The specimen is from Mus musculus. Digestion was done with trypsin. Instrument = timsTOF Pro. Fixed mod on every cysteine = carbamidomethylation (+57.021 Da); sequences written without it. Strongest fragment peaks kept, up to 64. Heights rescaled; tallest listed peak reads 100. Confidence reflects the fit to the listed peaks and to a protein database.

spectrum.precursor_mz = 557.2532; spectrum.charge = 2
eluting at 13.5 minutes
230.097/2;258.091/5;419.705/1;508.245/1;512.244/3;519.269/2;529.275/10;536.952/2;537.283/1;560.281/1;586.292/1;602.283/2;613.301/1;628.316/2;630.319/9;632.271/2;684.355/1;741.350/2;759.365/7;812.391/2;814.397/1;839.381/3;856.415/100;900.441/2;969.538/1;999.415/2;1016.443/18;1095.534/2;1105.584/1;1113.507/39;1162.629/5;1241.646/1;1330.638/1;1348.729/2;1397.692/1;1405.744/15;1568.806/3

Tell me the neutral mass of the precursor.
M = (m/z − 1.00728) × 2 = 1112.492 Da.

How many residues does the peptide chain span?
The peptide has 9 residues.

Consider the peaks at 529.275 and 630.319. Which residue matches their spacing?
The observed gap, 101.044, agrees with the residue mass of threonine (T), 101.048.

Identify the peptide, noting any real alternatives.
PCPETPQER
Reliability: 99%

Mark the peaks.
529.275,y4
630.319,y5
759.365,y6
856.415,y7
1016.443,y8
258.091,b2
512.244,y4-NH3
613.301,y5-NH3
741.350,y6-H2O
839.381,y7-NH3
419.705,y7-H2O^2
999.415,y8-NH3
230.097,a2
1113.507,parent